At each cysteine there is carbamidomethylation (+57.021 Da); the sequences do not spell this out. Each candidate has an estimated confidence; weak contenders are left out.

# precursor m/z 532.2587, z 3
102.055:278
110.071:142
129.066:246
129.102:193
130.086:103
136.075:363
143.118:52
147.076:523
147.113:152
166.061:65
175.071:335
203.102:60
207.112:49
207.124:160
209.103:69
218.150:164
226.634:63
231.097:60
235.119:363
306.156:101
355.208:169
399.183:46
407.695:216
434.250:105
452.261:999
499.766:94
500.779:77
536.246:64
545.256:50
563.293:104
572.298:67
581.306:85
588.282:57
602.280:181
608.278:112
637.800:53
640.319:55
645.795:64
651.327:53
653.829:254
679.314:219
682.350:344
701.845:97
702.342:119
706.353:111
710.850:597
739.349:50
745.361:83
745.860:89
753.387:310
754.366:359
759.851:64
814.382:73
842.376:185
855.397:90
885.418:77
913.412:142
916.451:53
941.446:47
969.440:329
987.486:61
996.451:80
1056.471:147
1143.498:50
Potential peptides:
1. SSNYRAYATEPHAK | 99%
Calculated mass: 1593.7536 Da
Error: +0.4 ppm
Matched intensity: 78%
Backbone bonds with an ion: 13 of 13
Source protein: Troponin I, cardiac muscle (TNNI3, P19429)
Position in protein: 23-36
Measured neutral mass: 1593.754 Da
Marked peaks:
102.055:278 imm E
110.071:142 imm H
129.066:246 n/a
129.102:193 y1-18
130.086:103 y1-17
136.075:363 imm Y
143.118:52 n/a
147.076:523 a2
147.113:152 y1
166.061:65 n/a
175.071:335 b2
203.102:60 int(TE-28)
207.112:49 n/a
207.124:160 int(PH-28)
209.103:69 int(HA)
218.150:164 y2
226.634:63 y4(2+)
231.097:60 int(TE)
235.119:363 int(PH)
306.156:101 int(PHA)
355.208:169 y3
399.183:46 n/a
407.695:216 n/a
434.250:105 y4-18
452.261:999 y4
499.766:94 n/a
500.779:77 n/a
536.246:64 n/a
545.256:50 n/a
563.293:104 y5-18
572.298:67 y10(2+)
581.306:85 y5
588.282:57 n/a
602.280:181 n/a
608.278:112 b5
637.800:53 n/a
640.319:55 n/a
645.795:64 n/a
651.327:53 n/a
653.829:254 y11(2+)
679.314:219 b6
682.350:344 y6
701.845:97 y12-18(2+)
702.342:119 y12-17(2+)
706.353:111 n/a
710.850:597 y12(2+)
739.349:50 n/a
745.361:83 y13-18(2+)
745.860:89 y13-17(2+)
753.387:310 y7
754.366:359 y13(2+)
759.851:64 n/a
814.382:73 a7
842.376:185 b7
855.397:90 n/a
885.418:77 a8
913.412:142 b8
916.451:53 y8
941.446:47 n/a
969.440:329 n/a
987.486:61 y9
996.451:80 b9-18
1056.471:147 n/a
1143.498:50 b10

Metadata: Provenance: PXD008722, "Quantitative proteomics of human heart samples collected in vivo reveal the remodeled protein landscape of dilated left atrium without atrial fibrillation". The sample material stems from Homo sapiens. Experimental condition: material: right atrium biopsy; clinical group: mitral valve regurgitation; fraction: 11. Proteolysis was carried out with trypsin. Note that the data were acquired on Q Exactive with HCD fragmentation.